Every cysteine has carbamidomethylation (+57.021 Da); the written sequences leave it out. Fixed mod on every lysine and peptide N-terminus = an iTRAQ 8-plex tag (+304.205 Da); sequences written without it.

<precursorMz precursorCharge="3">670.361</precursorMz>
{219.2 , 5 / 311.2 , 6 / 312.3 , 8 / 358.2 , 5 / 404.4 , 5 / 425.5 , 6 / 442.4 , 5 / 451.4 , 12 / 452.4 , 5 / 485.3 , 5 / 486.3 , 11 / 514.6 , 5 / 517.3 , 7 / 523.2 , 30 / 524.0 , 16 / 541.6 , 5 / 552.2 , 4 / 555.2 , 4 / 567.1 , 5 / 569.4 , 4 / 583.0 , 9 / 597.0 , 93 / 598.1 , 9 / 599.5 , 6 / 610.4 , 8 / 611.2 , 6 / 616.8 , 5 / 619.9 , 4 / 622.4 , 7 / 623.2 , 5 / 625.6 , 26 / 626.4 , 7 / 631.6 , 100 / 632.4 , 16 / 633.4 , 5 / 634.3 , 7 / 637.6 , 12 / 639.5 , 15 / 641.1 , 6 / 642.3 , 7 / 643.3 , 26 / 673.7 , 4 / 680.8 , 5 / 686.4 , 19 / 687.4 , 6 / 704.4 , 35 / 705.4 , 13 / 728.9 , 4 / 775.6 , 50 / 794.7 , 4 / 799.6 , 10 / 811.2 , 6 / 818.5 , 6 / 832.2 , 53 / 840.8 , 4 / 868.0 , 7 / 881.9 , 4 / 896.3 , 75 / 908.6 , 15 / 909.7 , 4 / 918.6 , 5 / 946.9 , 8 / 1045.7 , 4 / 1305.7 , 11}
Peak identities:
219.2,y2
704.4,y6
404.4,b1
517.3,b2
908.6,b5
1045.7,b6
523.2,b6^2
597.0,b7^2
1305.7,b8
775.6,b10^2
832.2,b11^2
896.3,b12^2
946.9,b13^2
686.4,y6-18
705.4,y6 isotope
909.7,b5 isotope
Putative peptide: VLDFEHFLPM[Oxidation]LQTV, fair or VLDFEHFLP[Oxidation]MLQTV, speculative
The peaks do not settle the modification site.

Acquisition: Source species: Rattus rattus. Sample details: material: INS-1E insulinoma cells; strain: INS-1E. The proteins were cleaved with trypsin. The spectra come from LTQ Orbitrap Velos, and fragmentation was by CID. MS2 resolution: low (0.5 m/z tolerance).